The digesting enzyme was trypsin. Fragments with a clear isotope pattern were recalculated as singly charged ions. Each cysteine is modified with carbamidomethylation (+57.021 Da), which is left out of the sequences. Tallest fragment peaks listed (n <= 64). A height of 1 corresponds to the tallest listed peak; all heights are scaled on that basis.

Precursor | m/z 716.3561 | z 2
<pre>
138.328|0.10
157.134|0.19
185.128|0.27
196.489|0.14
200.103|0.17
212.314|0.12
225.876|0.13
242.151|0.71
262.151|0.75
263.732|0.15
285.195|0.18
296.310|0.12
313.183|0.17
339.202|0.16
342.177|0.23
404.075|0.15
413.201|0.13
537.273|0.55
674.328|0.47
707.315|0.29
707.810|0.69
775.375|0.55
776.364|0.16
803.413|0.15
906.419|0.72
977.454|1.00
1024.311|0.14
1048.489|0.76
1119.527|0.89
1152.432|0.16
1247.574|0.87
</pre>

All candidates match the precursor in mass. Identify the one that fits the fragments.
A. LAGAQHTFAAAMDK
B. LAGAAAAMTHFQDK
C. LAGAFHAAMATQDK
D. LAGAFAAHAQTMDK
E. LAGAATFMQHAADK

B (LAGAAAAMTHFQDK).

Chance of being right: 0.99
Peak identities: y4 at 537.273, y5 at 674.328, y6 at 775.375, y7 at 906.419, y8 at 977.454, y9 at 1048.489, y10 at 1119.527, y12 at 1247.574, b2 at 185.128, b3 at 242.151, b4 at 313.183, a2 at 157.134, a4 at 285.195, internal AGA at 200.103